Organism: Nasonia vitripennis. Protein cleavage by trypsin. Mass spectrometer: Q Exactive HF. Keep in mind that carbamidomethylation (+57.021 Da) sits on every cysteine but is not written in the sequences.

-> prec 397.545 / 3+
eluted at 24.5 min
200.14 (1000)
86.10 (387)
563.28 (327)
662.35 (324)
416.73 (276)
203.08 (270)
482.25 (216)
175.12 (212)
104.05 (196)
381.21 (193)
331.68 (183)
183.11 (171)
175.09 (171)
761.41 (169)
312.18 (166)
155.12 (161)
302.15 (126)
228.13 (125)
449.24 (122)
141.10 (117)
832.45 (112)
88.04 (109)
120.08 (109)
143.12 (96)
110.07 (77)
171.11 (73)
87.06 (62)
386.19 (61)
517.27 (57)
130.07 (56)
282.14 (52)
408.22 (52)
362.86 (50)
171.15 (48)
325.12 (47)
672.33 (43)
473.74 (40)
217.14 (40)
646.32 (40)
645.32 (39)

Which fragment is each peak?
m/z 175.12: y1
m/z 312.18: y2
m/z 449.24: y3
m/z 563.28: y4
m/z 282.14: y4²⁺
m/z 662.35: y5
m/z 331.68: y5²⁺
m/z 761.41: y6
m/z 381.21: y6²⁺
m/z 832.45: y7
m/z 416.73: y7²⁺
m/z 482.25: y8²⁺
m/z 228.13: b2
m/z 645.32: y5-NH3
m/z 408.22: y7-NH3²⁺
m/z 473.74: y8-NH3²⁺
m/z 87.06: a1
m/z 200.14: a2
m/z 143.12: AV-CO internal
m/z 171.11: AV internal
m/z 175.09: MA-CO internal
m/z 203.08: MA internal
m/z 302.15: MAV internal
m/z 86.10: immonium L/I
m/z 104.05: immonium M
m/z 110.07: immonium H

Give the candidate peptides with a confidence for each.
NIMAVVNHHR
Probability correct: 99%

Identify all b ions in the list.
b2.

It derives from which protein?
Apolipophorins (100120378, A0A7M7G5E8), residues 2445 to 2454.